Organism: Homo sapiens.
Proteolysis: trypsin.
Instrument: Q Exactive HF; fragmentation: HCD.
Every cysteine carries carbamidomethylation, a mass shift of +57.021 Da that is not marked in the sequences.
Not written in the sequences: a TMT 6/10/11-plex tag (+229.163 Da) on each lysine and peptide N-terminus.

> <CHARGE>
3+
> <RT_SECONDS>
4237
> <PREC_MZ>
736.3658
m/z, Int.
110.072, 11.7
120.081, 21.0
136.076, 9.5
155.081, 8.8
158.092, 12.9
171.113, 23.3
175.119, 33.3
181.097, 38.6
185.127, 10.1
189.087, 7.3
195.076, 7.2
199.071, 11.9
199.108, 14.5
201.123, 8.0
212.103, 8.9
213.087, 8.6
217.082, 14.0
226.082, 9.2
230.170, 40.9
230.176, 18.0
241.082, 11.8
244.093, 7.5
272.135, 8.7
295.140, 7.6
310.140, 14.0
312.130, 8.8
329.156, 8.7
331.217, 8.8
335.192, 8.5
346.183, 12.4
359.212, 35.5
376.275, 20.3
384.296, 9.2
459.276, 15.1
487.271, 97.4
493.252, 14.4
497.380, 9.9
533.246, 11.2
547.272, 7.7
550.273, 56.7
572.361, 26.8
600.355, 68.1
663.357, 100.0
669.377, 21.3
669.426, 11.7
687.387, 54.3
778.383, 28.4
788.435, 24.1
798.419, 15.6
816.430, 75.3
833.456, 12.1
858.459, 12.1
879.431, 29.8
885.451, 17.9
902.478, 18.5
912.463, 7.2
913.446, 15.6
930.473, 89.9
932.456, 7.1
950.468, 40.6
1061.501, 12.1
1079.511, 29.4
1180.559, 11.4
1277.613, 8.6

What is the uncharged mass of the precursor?
2206.076 Da. Working: subtract the proton mass 1.00728 from the m/z, then multiply by 3.

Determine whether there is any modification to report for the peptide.
No.

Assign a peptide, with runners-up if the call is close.
EQISENPTEATDIGFGNR (very high, 99%)

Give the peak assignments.
663.357 = y6+, 487.271 = b2+, 930.473 = b6+, 816.430 = b5+, 600.355 = b3+, 550.273 = y5+, 687.387 = b4+, 230.170 = intact tag, 950.468 = y9+, 181.097 = PT-H2O internal, 359.212 = b1+, 175.119 = y1+, 879.431 = y8+, 1079.511 = y10+, 778.383 = y7+, 572.361 = a3+, 788.435 = a5+, 171.113 = IG internal, 669.377 = b4-H2O+, 120.081 = Imm-F, 902.478 = a6+, 798.419 = b5-H2O+, 913.446 = b6-NH3+, 459.276 = a2+, 199.108 = PT internal, 493.252 = y4+, 217.082 = SE internal, 158.092 = y1-NH3+, 346.183 = y3+, 1061.501 = y10-H2O+, 199.071 = SE-H2O internal, 1180.559 = y11+, 533.246 = y5-NH3+, 226.082 = EN-H2O internal, 212.103 = NP internal, 331.217 = a1+, 272.135 = y2-NH3+, 329.156 = y3-NH3+, 1277.613 = y12+, 201.123 = IS internal, 244.093 = EN internal, 189.087 = SE-CO internal, 912.463 = b6-H2O+, 932.456 = y9-H2O+

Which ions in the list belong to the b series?
b1, b2, b3, b4, b5 and b6.